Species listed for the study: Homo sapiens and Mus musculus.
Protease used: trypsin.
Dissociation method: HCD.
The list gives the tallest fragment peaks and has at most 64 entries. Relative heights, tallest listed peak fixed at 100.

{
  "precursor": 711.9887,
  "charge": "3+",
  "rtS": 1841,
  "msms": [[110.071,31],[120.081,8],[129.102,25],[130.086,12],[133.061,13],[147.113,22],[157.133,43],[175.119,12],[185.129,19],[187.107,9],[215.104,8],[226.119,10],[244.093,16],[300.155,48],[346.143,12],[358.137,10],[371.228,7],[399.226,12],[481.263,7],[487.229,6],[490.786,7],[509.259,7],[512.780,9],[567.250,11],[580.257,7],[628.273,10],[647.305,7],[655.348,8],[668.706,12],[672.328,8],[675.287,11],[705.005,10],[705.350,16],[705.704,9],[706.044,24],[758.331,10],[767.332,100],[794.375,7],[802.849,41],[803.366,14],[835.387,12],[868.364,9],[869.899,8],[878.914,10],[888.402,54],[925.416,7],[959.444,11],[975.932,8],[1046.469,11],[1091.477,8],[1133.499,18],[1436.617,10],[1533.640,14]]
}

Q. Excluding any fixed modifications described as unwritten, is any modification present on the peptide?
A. No, none to report.

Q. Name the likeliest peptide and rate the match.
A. {"AIDVMAPSSESSAPSHSMSSR": "99%"}

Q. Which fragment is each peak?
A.
* 110.071 = H immonium
* 157.133 = a2
* 175.119 = y1
* 185.129 = b2
* 187.107 = internal-DV-CO
* 215.104 = internal-DV
* 300.155 = b3
* 346.143 = internal-DVM
* 371.228 = a4
* 399.226 = b4
* 567.250 = y5
* 675.287 = y13 2+
* 758.331 = y15-H2O 2+
* 767.332 = y15 2+
* 802.849 = y16 2+
* 868.364 = y17 2+
* 888.402 = y8
* 959.444 = y9
* 1046.469 = y10
* 1133.499 = y11
* 1436.617 = y14
* 1533.640 = y15

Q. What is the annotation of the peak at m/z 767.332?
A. The peak at m/z 767.332 belongs to y15 2+, i.e. the last 15 residues (PSSESSAPSHSMSSR), charge 2+.